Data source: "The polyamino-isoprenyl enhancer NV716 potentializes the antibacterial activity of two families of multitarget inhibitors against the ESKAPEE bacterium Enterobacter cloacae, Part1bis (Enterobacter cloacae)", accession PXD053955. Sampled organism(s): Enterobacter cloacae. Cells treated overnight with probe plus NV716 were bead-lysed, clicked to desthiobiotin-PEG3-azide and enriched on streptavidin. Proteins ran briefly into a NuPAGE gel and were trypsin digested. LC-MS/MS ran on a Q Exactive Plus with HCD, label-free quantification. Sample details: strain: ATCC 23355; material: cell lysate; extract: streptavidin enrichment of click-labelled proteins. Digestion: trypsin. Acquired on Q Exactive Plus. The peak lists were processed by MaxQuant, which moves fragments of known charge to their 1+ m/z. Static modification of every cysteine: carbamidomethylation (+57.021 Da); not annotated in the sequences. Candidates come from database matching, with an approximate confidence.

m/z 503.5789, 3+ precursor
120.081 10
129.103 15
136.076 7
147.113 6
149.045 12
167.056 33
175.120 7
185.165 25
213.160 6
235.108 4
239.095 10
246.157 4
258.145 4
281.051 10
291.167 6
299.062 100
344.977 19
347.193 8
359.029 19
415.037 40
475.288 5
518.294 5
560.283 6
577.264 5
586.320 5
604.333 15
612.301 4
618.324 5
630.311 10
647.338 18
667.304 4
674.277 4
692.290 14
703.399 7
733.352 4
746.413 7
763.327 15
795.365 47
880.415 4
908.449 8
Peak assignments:
ion	m/z
y5	647.338
y1-H2O	129.103
b7	763.327
b6	692.290
y5-NH3	630.311
imm(F)	120.081
y3	347.193
y6	746.413
y1	147.113
b5	577.264
y4	518.294
y2-H2O	258.145
b6-H2O	674.277
Possible sequences:
  AKDFDDAVEK(carb)AEK | 0.90
Monoisotopic mass: 1507.7155 Da | Error: -0.4 ppm | Intensity explained: 22% | Neutral mass: 1507.715 Da | Residues the ladder does not order: A1-D5, A11-E12